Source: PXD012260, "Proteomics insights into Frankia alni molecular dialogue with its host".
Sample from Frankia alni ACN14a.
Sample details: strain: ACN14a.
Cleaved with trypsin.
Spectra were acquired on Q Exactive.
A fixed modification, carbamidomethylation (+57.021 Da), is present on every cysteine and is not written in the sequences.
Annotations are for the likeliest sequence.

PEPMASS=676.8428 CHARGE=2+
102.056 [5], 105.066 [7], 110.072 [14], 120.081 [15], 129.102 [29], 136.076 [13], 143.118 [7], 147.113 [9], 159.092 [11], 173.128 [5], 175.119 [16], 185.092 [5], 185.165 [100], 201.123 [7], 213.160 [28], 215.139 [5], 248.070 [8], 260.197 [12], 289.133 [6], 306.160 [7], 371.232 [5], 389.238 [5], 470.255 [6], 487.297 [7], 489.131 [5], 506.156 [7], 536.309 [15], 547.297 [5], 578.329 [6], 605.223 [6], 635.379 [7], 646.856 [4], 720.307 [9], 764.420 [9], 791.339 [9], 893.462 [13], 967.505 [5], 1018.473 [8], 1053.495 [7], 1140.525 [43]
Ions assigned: 147.11 is y1 +K | 260.20 is y2 +L | 389.24 is y3 +E | 536.31 is y4 +F | 635.38 is y5 +V | 764.42 is y6 +E | 893.46 is y7 +E | 1053.50 is y8 +C | 1140.53 is y9 +S | 213.16 is b2 +VI | 129.10 is y1-H2O | 371.23 is y3-H2O | 185.17 is a2 | 173.13 is internal-IS-CO | 201.12 is internal-IS | 248.07 is internal-SC | 506.16 is internal-SCEE | 102.06 is immonium E | 120.08 is immonium F
ID: VISCEEVFELK
How sure: 99%
PTMs: only the fixed ones
Chemical formula: C60H97N13O20S
Monoisotopic mass: 1351.6694 Da
Precursor mass error: +1.3 ppm
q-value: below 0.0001
Protein: Type II/type IV pathway secretion protein (FRAAL1319, Q0RR43)
Measured neutral mass: 1351.671 Da